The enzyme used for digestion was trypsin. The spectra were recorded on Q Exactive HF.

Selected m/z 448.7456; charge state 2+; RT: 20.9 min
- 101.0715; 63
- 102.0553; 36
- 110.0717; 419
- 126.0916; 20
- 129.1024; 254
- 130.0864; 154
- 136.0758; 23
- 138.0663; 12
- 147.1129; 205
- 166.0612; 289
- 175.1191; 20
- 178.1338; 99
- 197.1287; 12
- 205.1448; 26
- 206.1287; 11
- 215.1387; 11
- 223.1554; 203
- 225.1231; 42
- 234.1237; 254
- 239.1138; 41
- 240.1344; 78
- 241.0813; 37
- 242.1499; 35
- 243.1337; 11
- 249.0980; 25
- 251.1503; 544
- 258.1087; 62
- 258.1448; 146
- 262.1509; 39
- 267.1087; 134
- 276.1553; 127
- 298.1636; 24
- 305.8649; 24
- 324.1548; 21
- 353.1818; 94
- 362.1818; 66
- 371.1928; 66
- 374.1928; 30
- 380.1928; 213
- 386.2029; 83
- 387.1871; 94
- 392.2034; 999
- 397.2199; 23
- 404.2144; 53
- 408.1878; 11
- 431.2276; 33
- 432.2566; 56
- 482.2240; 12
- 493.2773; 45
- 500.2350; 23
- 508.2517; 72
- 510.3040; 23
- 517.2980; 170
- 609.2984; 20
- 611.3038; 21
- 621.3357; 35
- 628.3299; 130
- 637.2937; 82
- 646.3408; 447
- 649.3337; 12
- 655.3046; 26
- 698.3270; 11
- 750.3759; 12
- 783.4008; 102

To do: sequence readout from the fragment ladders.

With a charge of 2+, the precursor at m/z 448.7456 amounts to 895.477 Da as a neutral molecule.

y ions read from the C-terminal end; the starting point is water plus a proton (19.018):
y1 147.1129: +128.0951 = K
y2 276.1553: +129.0424 = E
y3 404.2144: +128.0591 = Q
y4 517.2980: +113.0836 = L/I
y5 646.3408: +129.0428 = E
y6 783.4008: +137.0600 = H
How far from the last y ion to MH+? 113.08 = L/I

b ions: N-terminus first, starting mass one proton (1.007):
b2 251.1503: +250.1430 = a gap, perhaps H + L/I
b3 380.1928: +129.0425 = E
b4 493.2773: +113.0845 = L/I
b5 621.3357: +128.0584 = Q
b6 750.3759: +129.0402 = E
End of the b ladder to MH+ - H2O: 128.10 = K

Peptide matched to the spectrum: LHELQEK, computed mass 895.476 Da. The steps do not tell L from I, so the letters chosen there are not shown by the ladders.

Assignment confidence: 0.99
Peak annotations: 392.2034 [y6^2], 251.1503 [b2], 646.3408 [y5], 110.0717 [immonium H], 129.1024 [y1-H2O], 380.1928 [b3], 147.1129 [y1], 223.1554 [a2], 517.2980 [y4], 130.0864 [y1-NH3], 258.1448 [y2-H2O], 267.1087 [internal-HE], 628.3299 [y5-H2O], 276.1553 [y2], 783.4008 [y6], 387.1871 [y3-NH3], 353.1818 [internal-ELQ-H2O], 386.2029 [y3-H2O], 508.2517 [internal-HELQ], 371.1928 [internal-ELQ], 362.1818 [b3-H2O], 101.0715 [immonium Q], 258.1087 [internal-QE], 404.2144 [y3], 493.2773 [b4], 225.1231 [internal-EL-H2O], 239.1138 [internal-HE-CO], 102.0553 [immonium E], 621.3357 [b5], 242.1499 [internal-LQ], 249.0980 [internal-HE-H2O], 500.2350 [internal-ELQE], 750.3759 [b6], 215.1387 [internal-EL-CO], 243.1337 [internal-EL]